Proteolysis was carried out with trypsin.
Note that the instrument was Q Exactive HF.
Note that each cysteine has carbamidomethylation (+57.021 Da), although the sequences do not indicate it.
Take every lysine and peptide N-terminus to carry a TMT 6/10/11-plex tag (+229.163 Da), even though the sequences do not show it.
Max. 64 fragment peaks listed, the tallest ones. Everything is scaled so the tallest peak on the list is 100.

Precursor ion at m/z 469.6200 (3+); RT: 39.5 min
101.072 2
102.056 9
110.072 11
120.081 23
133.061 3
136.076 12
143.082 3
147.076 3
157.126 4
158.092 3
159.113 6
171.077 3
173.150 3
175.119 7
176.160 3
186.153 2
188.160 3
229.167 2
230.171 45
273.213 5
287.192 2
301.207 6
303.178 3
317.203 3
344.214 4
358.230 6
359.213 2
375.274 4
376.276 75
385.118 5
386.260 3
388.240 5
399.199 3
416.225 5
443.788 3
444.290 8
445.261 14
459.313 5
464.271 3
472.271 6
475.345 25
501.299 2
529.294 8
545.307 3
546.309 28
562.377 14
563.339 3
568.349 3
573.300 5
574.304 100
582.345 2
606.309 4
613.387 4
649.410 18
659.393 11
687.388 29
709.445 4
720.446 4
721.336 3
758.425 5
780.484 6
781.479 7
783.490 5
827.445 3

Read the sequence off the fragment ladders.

With m/z 469.6200 and charge 3+, the precursor has a neutral mass of 1405.838 Da.

Here is the y series, read from the C-terminus and starting from water plus a proton (19.018):
y1 376.276: +357.258 = K(+229.16)
y2 475.345: +99.069 = V
y3 562.377: +87.032 = S
y4 649.410: +87.033 = S
y5 720.446: +71.036 = A
MH+ - last y ion: 686.40 = a stretch of undetermined residues

b ions in order from the N-terminus, measured from a proton (1.007):
b1 301.207: +300.200 = A with the terminal +229.16
b2 388.240: +87.033 = S
b3 445.261: +57.021 = G
b4 574.304: +129.043 = E
b5 687.388: +113.084 = L/I
b6 758.425: +71.037 = A

The match is ASGELASSVK (calculated mass 1405.818 Da). Note that the steps do not separate L from I.

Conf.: 90%
Fragment ions:
102.056: immonium E
230.171: tag ion
273.213: a1
301.207: b1
376.276: y1
388.240: b2
445.261: b3
475.345: y2
501.299: y8-H2O²⁺
545.307: y9-NH3²⁺
546.309: a4
562.377: y3
574.304: b4
649.410: y4
659.393: a5
687.388: b5
720.446: y5
758.425: b6
827.445: b7-H2O